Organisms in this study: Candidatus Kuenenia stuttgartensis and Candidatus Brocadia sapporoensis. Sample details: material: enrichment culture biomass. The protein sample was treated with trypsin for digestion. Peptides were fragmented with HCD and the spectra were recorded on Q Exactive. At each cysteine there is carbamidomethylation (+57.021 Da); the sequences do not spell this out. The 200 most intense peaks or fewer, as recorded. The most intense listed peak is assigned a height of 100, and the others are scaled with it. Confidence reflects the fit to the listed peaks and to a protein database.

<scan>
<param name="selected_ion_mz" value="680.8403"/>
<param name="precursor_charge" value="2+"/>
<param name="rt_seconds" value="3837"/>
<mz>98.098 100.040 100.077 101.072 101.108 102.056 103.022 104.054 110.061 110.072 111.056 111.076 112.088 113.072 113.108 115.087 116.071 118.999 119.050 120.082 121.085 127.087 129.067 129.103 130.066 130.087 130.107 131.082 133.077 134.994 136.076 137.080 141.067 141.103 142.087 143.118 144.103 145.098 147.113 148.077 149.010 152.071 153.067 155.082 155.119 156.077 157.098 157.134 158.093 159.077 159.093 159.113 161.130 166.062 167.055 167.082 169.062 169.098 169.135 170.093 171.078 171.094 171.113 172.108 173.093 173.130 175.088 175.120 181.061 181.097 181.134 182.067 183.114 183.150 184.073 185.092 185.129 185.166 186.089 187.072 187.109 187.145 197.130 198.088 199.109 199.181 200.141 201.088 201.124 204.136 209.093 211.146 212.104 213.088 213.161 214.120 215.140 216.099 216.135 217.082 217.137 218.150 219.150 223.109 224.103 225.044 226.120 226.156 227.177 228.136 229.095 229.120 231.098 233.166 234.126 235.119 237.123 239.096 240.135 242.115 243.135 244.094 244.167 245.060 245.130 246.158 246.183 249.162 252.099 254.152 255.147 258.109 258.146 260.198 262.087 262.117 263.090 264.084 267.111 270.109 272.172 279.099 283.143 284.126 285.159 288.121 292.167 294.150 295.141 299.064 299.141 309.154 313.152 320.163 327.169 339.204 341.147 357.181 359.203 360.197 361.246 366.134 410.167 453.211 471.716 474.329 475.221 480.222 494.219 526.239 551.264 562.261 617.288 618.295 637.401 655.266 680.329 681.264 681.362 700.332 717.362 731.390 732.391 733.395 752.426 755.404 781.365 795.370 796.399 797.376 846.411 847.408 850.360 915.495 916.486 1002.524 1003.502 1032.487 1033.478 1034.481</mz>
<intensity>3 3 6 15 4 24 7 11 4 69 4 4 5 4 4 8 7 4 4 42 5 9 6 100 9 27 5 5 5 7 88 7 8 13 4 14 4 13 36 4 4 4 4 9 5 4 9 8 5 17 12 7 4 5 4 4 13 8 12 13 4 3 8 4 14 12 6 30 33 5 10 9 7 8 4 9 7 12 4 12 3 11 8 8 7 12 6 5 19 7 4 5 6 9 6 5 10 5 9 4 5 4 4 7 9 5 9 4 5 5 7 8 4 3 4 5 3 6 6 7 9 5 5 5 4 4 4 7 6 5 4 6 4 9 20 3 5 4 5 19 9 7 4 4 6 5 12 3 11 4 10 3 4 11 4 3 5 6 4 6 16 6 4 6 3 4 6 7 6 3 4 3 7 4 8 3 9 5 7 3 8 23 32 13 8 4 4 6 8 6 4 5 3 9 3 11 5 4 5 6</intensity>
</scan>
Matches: {"EGTASYDYLTLK": "99%"}
Molecular formula: C61H93N13O22 | Monoisotopic mass: 1359.6558 Da | Error: +7.5 ppm | Cleavages seen: 10 of 11 | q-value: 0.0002 | Species: Kuenenia stuttgartiensis | Observed mass: 1359.666 Da | Order not shown by the fragments: E1-G2
Fragment annotation:
- 147.11: y1 +K
- 260.20: y2 +L
- 361.25: y3 +T
- 474.33: y4 +L
- 637.40: y5 +Y
- 752.43: y6 +D
- 915.50: y7 +Y
- 1002.52: y8 +S
- 187.07: b2 +EG
- 288.12: b3 +T
- 129.10: y1-H2O
- 130.09: y1-NH3
- 169.06: b2-H2O
- 270.11: b3-H2O
- 341.15: b4-H2O
- 102.06: a1
- 159.08: a2
- 366.13: SYD internal
- 101.11: immonium K
- 136.08: immonium Y
- 130.11: y1-H2O isotope
- 137.08: immonium Y isotope